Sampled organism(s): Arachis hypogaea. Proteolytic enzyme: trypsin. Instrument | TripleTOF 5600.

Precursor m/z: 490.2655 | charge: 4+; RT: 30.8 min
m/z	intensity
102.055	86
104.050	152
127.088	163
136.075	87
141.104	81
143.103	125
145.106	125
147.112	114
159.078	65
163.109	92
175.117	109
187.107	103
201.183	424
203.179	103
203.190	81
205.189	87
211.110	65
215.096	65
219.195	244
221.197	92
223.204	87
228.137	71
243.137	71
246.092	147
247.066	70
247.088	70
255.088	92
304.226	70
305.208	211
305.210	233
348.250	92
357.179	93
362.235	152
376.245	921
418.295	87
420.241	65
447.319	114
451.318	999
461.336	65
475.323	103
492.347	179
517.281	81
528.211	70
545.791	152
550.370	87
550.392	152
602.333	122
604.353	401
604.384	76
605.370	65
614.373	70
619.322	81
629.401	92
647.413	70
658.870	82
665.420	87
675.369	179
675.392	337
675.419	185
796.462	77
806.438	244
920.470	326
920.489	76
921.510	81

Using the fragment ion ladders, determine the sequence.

Precursor m/z 490.2655 at 4+ works out to 1957.033 Da neutral mass.

From the C-terminus, the y series, with water plus one proton (19.018) as its origin:
y1 451.318: +432.300 = K(+304.21)
y2 550.392: +99.074 = V
y3 665.420: +115.028 = D
y4 796.462: +131.042 = M
Subtracting the last y ion from MH+: 1161.58 = a gap (residues unknown)

Reading from the N-terminal end, the b series starts at a proton (1.007):
b1 376.245: +375.238 = A with the terminal +304.21
b3 604.353: +228.108 = maybe D + L/I, or E + V, or M + P; order not shown
b4 675.392: +71.039 = A
b5 806.438: +131.046 = M
b6 920.489: +114.051 = N

From b 920.489, y 796.462 and the neutral mass: 242.10 = maybe N + Q; order not shown

Putting the steps together: (itraq8)-A(228.108 Da)AMN(242.10 Da)MDVK(itraq8). This is not a full sequence.

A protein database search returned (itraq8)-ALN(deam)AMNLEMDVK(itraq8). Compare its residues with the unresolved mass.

Gap 228.108 -> LN(deam) (228.111)
Gap 242.10 -> LE (242.127)
Whole peptide: calculated 1957.047 Da, measured 1957.033.

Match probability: 98%
Annotated peaks: immonium E (102.055), immonium M (104.050), whole tag (305.210), a1 (348.250), int NLE (357.179), b1 (376.245), y1 (451.318), a2 (461.336), y2 (550.392), b3 (604.353), y3-H2O (647.413), y3 (665.420), b4 (675.392), y4 (796.462), b5 (806.438), b6 (920.489)